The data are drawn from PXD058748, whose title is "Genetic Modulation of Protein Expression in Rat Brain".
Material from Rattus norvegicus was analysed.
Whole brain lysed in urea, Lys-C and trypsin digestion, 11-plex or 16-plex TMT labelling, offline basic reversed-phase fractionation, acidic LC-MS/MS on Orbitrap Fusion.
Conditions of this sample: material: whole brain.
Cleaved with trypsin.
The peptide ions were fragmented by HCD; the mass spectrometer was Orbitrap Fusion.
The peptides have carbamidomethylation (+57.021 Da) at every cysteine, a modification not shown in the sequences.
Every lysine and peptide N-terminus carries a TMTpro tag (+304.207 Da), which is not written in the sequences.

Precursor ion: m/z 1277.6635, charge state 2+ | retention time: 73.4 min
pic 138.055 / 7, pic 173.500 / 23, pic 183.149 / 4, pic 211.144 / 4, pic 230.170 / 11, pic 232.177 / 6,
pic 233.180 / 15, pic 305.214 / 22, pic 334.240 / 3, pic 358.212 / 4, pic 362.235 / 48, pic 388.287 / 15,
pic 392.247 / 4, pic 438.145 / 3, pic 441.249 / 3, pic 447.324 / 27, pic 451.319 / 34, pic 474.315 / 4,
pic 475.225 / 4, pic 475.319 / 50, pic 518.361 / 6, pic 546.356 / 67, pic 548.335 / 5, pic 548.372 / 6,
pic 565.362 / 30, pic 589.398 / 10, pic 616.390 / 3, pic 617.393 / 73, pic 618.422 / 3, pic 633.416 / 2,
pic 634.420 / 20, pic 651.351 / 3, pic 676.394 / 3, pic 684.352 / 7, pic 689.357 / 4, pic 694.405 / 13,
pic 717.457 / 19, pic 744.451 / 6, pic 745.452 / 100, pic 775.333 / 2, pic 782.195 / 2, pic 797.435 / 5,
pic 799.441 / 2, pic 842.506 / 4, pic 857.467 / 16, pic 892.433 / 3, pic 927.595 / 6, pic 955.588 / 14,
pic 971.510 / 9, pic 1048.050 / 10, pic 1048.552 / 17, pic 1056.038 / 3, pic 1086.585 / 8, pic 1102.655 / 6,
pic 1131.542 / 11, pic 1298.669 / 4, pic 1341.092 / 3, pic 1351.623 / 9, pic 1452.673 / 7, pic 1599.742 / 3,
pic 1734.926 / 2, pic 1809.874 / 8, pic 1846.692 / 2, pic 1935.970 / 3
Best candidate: GIAAQPLFTGYCNYENK (secure, 99%)
Mods: only the fixed ones | Chemical formula: C103[13C]14H178N24[15N]4O33S | Mass error: -2.3 ppm | Share of listed intensity explained: 74% | Cleavages seen: 15 of 16 | Neutral mass: 2553.312 Da
Identified fragments:
m/z 745.452: b5+
m/z 617.393: b4+
m/z 546.356: b3+
m/z 475.319: b2+
m/z 362.235: b1+
m/z 451.319: y1+
m/z 565.362: y2+
m/z 447.324: a2+
m/z 305.214: tag ion
m/z 717.457: a5+
m/z 857.467: y4+
m/z 955.588: b7+
m/z 694.405: y3+
m/z 1131.542: y6+
m/z 589.398: a4+
m/z 971.510: y5+
m/z 1351.623: y8+
m/z 1809.874: y12+
m/z 1452.673: y9+
m/z 518.361: a3+
m/z 927.595: a7+
m/z 1102.655: b8+
m/z 548.335: y2-NH3+
m/z 183.149: int. PL-CO
m/z 842.506: b6+
m/z 211.144: int. PL
m/z 358.212: int. PLF
m/z 676.394: y3-H2O+
m/z 334.240: a1+
m/z 438.145: int. YCN
m/z 1599.742: y10+